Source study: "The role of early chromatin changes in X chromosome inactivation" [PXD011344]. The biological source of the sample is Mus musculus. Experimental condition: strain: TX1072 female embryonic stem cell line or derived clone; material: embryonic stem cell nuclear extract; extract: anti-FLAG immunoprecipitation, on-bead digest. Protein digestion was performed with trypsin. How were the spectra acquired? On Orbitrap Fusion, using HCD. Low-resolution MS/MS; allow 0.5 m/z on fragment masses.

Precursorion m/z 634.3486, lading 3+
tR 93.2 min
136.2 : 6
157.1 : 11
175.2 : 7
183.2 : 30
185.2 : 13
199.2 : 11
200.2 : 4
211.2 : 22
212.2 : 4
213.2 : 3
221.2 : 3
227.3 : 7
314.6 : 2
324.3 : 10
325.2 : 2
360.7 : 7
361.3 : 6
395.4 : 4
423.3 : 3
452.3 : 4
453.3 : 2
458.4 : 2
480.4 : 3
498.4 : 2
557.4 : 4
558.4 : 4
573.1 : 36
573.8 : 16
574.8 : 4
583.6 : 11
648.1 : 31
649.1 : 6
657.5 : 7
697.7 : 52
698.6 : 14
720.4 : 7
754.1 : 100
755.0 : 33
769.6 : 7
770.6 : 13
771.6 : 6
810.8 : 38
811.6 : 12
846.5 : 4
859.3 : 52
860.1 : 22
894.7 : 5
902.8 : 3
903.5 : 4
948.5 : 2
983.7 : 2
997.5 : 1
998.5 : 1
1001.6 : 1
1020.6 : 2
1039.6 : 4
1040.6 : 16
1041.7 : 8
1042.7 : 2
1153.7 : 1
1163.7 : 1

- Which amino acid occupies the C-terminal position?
  R, arginine.

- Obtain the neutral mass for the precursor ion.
  A neutral mass of 1900.024 Da follows from (m/z − 1.00728) × 3.

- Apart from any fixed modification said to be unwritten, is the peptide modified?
  The answer is no.

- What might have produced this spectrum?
  LAPLLVEQCVDFIRER
Probability correct: 99%

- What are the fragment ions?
  175.2 (y1); 720.4 (y5); 583.6 (y9++); 648.1 (y10++); 697.7 (y11++); 754.1 (y12++); 810.8 (y13++); 859.3 (y14++); 894.7 (y15++); 185.2 (b2); 395.4 (b4); 846.5 (b8-H2O); 480.4 (a5); 157.1 (a2 or y1-H2O); 573.1 (y14+++ or y4)

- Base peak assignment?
  m/z 754.1 corresponds to y12++, i.e. the last 12 residues (LVEQCVDFIRER), charge 2+.

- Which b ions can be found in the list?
  b2 and b4.